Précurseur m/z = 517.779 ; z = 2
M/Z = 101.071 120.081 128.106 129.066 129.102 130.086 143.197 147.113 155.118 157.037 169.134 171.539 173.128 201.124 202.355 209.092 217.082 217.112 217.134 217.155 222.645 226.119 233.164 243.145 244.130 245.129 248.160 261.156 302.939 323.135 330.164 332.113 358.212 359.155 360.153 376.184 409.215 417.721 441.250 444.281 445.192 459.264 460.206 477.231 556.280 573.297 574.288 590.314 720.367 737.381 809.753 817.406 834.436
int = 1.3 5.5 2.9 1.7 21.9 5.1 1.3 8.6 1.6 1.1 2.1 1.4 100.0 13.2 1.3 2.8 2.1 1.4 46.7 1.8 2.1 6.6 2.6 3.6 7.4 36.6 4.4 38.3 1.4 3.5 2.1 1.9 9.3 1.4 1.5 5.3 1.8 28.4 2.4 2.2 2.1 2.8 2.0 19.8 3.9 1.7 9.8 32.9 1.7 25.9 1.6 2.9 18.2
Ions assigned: 147.113 y1 | 261.156 y2 | 376.184 y3 | 477.231 y4 | 590.314 y5 | 737.381 y6 | 834.436 y7 | 417.721 y7++ | 201.124 b2 | 129.102 y1-H2O | 130.086 y1-NH3 | 243.145 y2-H2O | 244.130 y2-NH3 | 359.155 y3-NH3 | 460.206 y4-NH3 | 817.406 y7-NH3 | 173.128 a2 | 217.082 internal-TD | 217.134 internal-PF-CO | 245.129 internal-PF | 330.164 internal-LTD | 358.212 internal-LPF | 459.264 internal-PFLT | 574.288 internal-PFLTD | 120.081 F immonium
Sequences that fit:
* SLPFLTDNK (0.99)
Molecular formula: C47H75N11O15
Calculated mass: 1033.5444 Da
Bonds covered: 7 of 8
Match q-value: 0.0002
Species: Salmo salar

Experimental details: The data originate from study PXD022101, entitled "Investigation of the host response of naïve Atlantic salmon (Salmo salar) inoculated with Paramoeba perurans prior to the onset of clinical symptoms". The sample is from Salmo salar. Sample conditions: material: blood serum. The peptides come from proteins digested with trypsin. Note that the data were acquired on Q Exactive with HCD fragmentation.